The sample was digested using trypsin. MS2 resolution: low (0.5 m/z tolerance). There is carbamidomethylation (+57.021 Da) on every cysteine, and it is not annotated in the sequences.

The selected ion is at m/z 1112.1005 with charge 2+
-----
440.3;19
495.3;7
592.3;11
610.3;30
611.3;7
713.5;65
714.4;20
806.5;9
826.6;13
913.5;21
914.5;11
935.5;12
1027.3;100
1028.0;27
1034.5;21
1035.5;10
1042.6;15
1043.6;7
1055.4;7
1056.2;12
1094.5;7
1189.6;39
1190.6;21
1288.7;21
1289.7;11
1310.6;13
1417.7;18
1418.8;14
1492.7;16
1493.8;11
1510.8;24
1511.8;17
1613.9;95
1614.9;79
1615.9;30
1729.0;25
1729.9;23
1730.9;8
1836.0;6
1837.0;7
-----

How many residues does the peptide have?
Number of residues: 21.

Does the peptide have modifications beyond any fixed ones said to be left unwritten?
No, none to report.

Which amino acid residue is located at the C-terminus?
Lysine, symbol K.

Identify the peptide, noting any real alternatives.
LGPGGLDPVEVFESLPEVLQK 99%

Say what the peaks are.
b6 495.3, b7-H2O 592.3, b7 610.3, b7 13C 611.3, y6 713.5, y6 13C 714.4, b9 806.5, y7 826.6, y8 913.5, y8 13C 914.5, b10 935.5, y19++ 1027.3, b11 1034.5, b11 13C 1035.5, y9 1042.6, y9 13C 1043.6, y20++ 1055.4, y10 1189.6, y10 13C 1190.6, y11 1288.7, y11 13C 1289.7, b13 1310.6, y12 1417.7, y12 13C 1418.8, b15-H2O 1492.7, b15-H2O 13C 1493.8, b15 1510.8, b15 13C 1511.8, y14 1613.9, y14 13C 1614.9, y15 1729.0, y15 13C 1729.9, b18 1836.0, b18 13C 1837.0

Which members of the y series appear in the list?
y6, y7, y8, y9, y10, y11, y12, y14, y15, y19 and y20.

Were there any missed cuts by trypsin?
Zero.